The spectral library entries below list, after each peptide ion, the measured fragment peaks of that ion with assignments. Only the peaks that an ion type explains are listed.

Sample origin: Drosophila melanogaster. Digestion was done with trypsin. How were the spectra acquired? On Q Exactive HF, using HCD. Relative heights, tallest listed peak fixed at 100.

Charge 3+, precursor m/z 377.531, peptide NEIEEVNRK
84.045 (17%) E-H2O immonium
84.081 (24%) K-NH3 immonium
86.097 (100%) L/I immonium
87.056 (21%) a1
102.055 (23%) E immonium
129.103 (8%) y1-H2O
130.087 (7%) y1-NH3
147.112 (12%) y1
215.139 (20%) EI-CO internal
216.097 (7%) a2
243.134 (7%) EI internal
258.666 (15%) y4^2
314.183 (15%) y5-H2O^2
323.189 (6%) y5^2
387.709 (21%) y6^2
417.256 (18%) y3
444.251 (18%) y7^2
516.325 (14%) y4
645.368 (25%) y5
774.407 (18%) y6
Certainty: very high

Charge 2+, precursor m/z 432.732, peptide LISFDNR
86.097 (100%) L/I immonium
88.040 (1%) D immonium
120.081 (7%) F immonium
175.120 (4%) y1
199.181 (35%) a2
207.113 (3%) SF-CO internal
227.176 (4%) b2
235.108 (2%) SF internal
272.136 (3%) y2-NH3
289.162 (19%) y2
348.194 (1%) ISF internal
404.191 (2%) y3
551.262 (1%) y4
638.291 (17%) y5
Certainty: very high

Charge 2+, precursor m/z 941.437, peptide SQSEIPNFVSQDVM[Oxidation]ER
175.119 (16%) y1
199.072 (5%) b2-NH3
212.103 (12%) PN internal
216.098 (42%) b2
217.082 (13%) SE internal
285.118 (6%) b3-H2O
303.131 (12%) b3
330.166 (16%) SEI internal
359.173 (11%) PNF internal
414.164 (39%) b4-H2O
432.173 (32%) b4
527.251 (6%) b5-H2O
550.263 (4%) y4
669.310 (6%) y11^2
669.816 (7%) y11^2 iso1
816.382 (5%) y7-CH4SO
880.378 (30%) y7
915.448 (4%) y8-CH4SO
979.445 (12%) y8
1126.515 (6%) y9
1337.618 (100%) y11
1386.702 (4%) y12-CH4SO
1450.689 (5%) y12
Certainty: very high